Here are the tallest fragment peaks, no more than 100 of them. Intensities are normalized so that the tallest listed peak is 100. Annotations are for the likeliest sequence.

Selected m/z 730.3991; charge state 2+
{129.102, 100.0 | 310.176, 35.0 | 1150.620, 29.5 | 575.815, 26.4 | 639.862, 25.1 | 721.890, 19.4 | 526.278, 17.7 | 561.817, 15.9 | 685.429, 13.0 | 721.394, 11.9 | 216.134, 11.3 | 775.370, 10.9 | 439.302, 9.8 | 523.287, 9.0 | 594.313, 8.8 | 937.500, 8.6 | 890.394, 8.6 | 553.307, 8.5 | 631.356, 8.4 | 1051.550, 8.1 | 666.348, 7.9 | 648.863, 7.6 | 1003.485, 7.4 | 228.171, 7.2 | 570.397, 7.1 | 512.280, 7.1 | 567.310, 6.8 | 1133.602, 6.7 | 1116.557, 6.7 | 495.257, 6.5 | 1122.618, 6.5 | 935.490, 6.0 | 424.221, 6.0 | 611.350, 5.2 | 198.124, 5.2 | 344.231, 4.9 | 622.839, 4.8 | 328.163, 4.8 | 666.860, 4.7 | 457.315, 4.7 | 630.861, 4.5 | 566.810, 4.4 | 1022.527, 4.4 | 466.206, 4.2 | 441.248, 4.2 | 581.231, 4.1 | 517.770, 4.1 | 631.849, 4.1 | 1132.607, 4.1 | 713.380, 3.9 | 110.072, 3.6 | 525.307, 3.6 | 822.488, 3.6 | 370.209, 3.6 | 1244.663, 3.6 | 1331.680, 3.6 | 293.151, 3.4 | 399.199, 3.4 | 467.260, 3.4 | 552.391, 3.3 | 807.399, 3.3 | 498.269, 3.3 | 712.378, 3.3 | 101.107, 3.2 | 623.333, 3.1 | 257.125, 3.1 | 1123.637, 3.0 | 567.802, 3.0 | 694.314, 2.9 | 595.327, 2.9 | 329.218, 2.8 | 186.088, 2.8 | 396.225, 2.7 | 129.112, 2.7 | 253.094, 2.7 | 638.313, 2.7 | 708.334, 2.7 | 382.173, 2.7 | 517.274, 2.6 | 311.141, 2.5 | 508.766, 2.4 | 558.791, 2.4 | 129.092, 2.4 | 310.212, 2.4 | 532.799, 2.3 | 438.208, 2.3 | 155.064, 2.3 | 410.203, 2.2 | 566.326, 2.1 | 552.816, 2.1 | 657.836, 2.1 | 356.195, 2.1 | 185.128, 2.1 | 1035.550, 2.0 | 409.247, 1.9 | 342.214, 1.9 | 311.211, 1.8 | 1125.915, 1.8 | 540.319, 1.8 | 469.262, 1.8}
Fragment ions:
y2 +KY 310.176
y3 +V 409.247
y4 +N 523.287
y5 +D 638.313
y6 +H 775.370
y7 +D 890.394
y8 +L 1003.485
y9 +L 1116.557
y9++ 558.791
y10 +K 1244.663
y10++ 622.839
y11 +S 1331.680
y11++ 666.348
b2 +KS 216.134
b3 +K 344.231
b4 +L 457.315
b5 +L 570.397
b6 +D 685.429
b7 +H 822.488
b8 +D 937.500
b8++ 469.262
b9 +N 1051.550
b9++ 526.278
b10 +V 1150.620
b10++ 575.815
b11++ +K 639.862
y2-NH3 293.151
y11-NH3++ 657.836
b2-H2O 198.124
b4-H2O 439.302
b5-H2O 552.391
b9-H2O++ 517.274
b9-NH3++ 517.770
b10-H2O 1132.607
b10-NH3 1133.602
b10-H2O++ 566.810
b10-NH3++ 567.310
b11-H2O++ 630.861
b11-NH3++ 631.356
a1 101.107
precursor-H2O++ 721.394
precursor-NH3++ 721.890
int(VK) 228.171
int(DH) 253.094
int(SKL) 329.218
int(NVK) 342.214
int(HDNV) 466.206
imm. H 110.072
Best candidate: KSKLLDHDNVKY (99%)
PTMs: none
Molecular formula: C65H106N18O20
Mass error: +0.4 ppm
Share of listed intensity explained: 57%
Observed mass: 1458.784 Da
Order not shown by the fragments: none

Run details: The sample material stems from Homo sapiens. Sample details: material: prefrontal cortex, sarkosyl-insoluble filament extract; clinical group: FTLD-TDP type C; extract: sarkosyl-insoluble, chymotrypsin digest; fraction: 4. The peptides result from digestion with chymotrypsin. Precursors were fragmented using HCD; instrument: Q Exactive Plus.